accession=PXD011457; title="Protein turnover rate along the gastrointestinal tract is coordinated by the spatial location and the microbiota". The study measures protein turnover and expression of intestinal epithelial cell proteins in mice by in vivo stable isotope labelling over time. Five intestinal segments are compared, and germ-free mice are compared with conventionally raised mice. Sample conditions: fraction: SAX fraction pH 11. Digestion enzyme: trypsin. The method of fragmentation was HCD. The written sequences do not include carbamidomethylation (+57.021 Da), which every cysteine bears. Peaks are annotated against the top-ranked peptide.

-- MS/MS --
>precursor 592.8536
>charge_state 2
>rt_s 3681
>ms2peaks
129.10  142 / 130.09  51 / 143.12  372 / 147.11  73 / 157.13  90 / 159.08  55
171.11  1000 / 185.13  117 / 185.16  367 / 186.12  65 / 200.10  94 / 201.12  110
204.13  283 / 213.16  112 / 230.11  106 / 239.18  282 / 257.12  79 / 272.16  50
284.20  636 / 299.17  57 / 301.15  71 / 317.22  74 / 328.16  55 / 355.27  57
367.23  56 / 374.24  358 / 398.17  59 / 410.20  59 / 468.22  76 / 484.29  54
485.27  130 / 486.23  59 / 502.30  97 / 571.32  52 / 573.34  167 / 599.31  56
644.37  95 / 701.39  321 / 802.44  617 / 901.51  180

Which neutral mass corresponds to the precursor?
Neutral mass: 1183.693 Da; formula: (m/z − 1.00728) × 2.

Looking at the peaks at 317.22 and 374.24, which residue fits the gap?
Gap: 57.02 | Match: glycine (G) | Residue mass: 57.02

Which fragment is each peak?
- 147.11: y1 +K
- 204.13: y2 +G
- 317.22: y3 +I
- 374.24: y4 +G
- 502.30: y5 +Q
- 573.34: y6 +A
- 644.37: y7 +A
- 701.39: y8 +G
- 802.44: y9 +T
- 901.51: y10 +V
- 171.11: b2 +VA
- 284.20: b3 +L
- 129.10: y1-H2O
- 130.09: y1-NH3
- 186.12: y2-H2O
- 485.27: y5-NH3
- 143.12: a2
- 157.13: int. AL-CO
- 159.08: int. TG
- 185.13: int. AL
- 185.16: int. LV-CO
- 200.10: int. AQ
- 201.12: int. VT
- 213.16: int. LV
- 230.11: int. TGA
- 257.12: int. AQG
- 299.17: int. QGI
- 301.15: int. TGAA
- 328.16: int. GAAQ

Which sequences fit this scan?
VALVTGAAQGIGK - firm

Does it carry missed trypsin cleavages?
No, none.

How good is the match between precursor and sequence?
Since the calculated m/z is 592.8535, the error works out to +0.1 ppm.